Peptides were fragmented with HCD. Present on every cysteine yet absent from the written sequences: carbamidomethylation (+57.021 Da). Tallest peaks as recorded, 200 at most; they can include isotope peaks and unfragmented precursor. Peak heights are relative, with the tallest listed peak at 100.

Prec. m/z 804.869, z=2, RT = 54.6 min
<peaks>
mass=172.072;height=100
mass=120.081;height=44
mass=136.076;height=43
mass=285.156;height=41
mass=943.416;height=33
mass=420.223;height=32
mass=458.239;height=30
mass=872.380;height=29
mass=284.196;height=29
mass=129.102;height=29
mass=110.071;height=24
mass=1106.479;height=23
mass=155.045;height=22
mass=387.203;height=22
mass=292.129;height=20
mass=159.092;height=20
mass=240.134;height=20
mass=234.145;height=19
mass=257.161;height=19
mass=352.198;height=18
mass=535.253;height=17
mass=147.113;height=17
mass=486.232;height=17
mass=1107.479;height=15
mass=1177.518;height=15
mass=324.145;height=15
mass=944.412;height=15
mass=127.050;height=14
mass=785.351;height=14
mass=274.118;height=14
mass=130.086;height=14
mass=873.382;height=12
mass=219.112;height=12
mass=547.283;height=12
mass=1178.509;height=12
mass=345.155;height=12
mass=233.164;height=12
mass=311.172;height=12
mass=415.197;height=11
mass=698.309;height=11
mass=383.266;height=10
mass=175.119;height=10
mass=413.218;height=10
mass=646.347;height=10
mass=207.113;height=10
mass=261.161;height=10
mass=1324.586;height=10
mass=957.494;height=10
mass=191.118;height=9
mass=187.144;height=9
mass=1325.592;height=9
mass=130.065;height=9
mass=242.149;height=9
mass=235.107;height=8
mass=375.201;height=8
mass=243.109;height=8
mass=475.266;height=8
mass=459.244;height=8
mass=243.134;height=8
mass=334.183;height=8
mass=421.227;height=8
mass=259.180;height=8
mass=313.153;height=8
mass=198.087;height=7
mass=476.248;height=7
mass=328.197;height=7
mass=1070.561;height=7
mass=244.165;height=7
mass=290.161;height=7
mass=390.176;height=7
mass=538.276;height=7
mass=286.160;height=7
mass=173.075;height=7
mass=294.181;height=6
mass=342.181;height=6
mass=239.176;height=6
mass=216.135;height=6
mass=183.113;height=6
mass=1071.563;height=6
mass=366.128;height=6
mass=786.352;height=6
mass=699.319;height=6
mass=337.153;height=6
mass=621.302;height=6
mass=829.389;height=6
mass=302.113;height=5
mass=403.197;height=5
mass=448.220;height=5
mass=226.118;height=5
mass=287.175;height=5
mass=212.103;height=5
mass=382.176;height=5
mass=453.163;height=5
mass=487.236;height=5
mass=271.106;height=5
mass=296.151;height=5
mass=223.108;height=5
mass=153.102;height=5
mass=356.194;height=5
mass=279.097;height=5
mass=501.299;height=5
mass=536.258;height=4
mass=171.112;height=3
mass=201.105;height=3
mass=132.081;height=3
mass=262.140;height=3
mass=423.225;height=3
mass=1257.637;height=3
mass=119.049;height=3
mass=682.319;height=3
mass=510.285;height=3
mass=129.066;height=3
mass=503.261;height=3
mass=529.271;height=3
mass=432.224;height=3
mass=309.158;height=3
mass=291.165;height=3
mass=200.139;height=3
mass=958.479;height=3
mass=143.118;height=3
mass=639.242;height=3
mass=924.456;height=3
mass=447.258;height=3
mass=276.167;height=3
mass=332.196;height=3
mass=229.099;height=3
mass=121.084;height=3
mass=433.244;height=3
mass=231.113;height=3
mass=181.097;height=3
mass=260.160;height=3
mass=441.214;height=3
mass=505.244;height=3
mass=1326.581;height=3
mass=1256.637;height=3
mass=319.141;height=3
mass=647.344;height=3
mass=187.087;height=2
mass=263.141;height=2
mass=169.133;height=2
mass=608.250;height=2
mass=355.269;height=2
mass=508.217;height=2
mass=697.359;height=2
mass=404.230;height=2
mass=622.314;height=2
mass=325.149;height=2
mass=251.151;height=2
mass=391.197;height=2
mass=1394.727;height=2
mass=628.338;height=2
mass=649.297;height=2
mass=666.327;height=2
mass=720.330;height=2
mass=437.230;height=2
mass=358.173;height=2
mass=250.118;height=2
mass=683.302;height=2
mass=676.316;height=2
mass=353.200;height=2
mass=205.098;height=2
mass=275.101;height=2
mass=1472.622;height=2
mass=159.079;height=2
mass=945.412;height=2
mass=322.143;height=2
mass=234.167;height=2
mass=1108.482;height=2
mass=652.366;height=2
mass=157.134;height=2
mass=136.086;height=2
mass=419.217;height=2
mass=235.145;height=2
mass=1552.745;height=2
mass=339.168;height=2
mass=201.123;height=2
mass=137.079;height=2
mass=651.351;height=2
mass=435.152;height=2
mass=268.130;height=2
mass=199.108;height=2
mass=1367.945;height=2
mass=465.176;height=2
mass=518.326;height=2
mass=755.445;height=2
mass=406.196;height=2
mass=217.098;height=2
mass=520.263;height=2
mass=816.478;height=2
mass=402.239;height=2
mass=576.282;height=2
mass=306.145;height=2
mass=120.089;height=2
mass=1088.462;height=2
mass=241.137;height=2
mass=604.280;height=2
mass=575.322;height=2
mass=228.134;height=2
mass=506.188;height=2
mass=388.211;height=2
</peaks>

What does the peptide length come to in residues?
Peptide length = 14 residues.

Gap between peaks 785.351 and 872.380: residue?
It works out to 87.029, which fits serine (S) (residue mass 87.032).

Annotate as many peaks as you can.
120.081  F immonium
121.084  F immonium iso1
129.102  y1-18
130.086  y1-17
136.076  Y immonium
137.079  Y immonium iso1
147.113  y1
155.045  b2-17
159.092  W immonium
172.072  b2
173.075  b2 iso1
191.118  int. FA-28
200.139  int. NI-28
207.113  int. AY-28
216.135  y2-18
219.112  int. FA
228.134  int. NI
233.164  int. IF-28
234.145  y2
234.167  int. IF-28 iso1
235.107  int. AY
257.161  a3
261.161  int. IF
268.130  b3-17
274.118  int. WS
279.097  int. YD
285.156  b3
286.160  b3 iso1
302.113  int. DW
306.145  int. AYA
332.196  int. IFA
366.128  int. SYD
375.201  int. NIF
382.176  int. FAY
403.197  y3-17
404.230  a4
415.197  b4-17
420.223  y3
421.227  y3 iso1
432.224  b4
453.163  int. SSYD
465.176  int. YDW
475.266  a5
486.232  b5-17
487.236  b5-17 iso1
503.261  b5
535.253  y4
536.258  y4 iso1
649.297  b6-17
666.327  b6
698.309  y5
699.319  y5 iso1
720.330  b7-17
785.351  y6
786.352  y6 iso1
872.380  y7
873.382  y7 iso1
943.416  y8
944.412  y8 iso1
945.412  y8 iso2
1088.462  y9-18
1106.479  y9
1107.479  y9 iso1
1108.482  y9 iso2
1177.518  y10
1324.586  y11
1325.592  y11 iso1

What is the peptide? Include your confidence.
GNIFAYASSYDWSK [almost certain, 99%]

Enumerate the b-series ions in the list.
b2, b3, b4, b5 and b6.